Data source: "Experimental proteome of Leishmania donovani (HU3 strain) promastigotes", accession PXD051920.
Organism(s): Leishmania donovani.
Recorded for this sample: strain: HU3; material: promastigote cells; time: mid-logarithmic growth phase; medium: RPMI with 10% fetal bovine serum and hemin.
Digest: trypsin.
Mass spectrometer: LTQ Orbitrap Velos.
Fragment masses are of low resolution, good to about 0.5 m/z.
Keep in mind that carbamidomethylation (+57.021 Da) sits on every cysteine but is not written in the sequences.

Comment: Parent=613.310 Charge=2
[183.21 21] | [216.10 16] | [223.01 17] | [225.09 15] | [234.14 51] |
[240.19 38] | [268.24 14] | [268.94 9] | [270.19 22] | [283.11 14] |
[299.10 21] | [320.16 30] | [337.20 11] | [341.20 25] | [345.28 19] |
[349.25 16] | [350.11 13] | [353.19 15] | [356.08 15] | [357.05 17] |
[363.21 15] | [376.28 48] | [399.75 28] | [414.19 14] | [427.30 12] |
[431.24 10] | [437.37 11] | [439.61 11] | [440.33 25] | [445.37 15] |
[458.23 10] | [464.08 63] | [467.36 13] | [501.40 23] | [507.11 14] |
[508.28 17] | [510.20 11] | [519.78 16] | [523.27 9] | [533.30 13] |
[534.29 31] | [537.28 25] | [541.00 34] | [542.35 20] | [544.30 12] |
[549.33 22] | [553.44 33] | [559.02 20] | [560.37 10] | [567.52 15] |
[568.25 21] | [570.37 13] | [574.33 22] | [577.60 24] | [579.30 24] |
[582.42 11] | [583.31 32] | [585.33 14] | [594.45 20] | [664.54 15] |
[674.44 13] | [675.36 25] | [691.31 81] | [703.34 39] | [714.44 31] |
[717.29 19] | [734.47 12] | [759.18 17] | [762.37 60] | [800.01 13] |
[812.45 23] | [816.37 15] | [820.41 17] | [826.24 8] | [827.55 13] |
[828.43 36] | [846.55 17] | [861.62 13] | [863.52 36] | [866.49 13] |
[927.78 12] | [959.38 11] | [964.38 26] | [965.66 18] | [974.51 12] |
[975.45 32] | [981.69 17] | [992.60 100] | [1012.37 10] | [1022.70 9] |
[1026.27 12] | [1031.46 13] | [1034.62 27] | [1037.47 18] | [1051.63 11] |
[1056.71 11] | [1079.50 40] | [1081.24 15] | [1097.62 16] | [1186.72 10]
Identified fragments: y2-H2O+ 216.10 | y2+ 234.14 | y5++ 268.24 | b2+ 270.19 | y3+ 363.21 | y7++ 414.19 | y4+ 464.08 | a4+ 534.29 | b4-H2O+ 544.30 | b5+ 691.31 | b6+ 762.37 | b7+ 863.52 | b8-H2O+ 974.51 | b8-NH3+ 975.45 | b8+ 992.60 | b9+ 1079.50
Candidates:
* RLEYEATESK [0.99]
PTMs: none | Molecular formula: C52H84N14O20 | Protein match: Hypothetical_protein_conserved (CGC20_0865, A0A3S7X8W1) | Residues whose order the peaks leave open: R1-L2, Y4-E5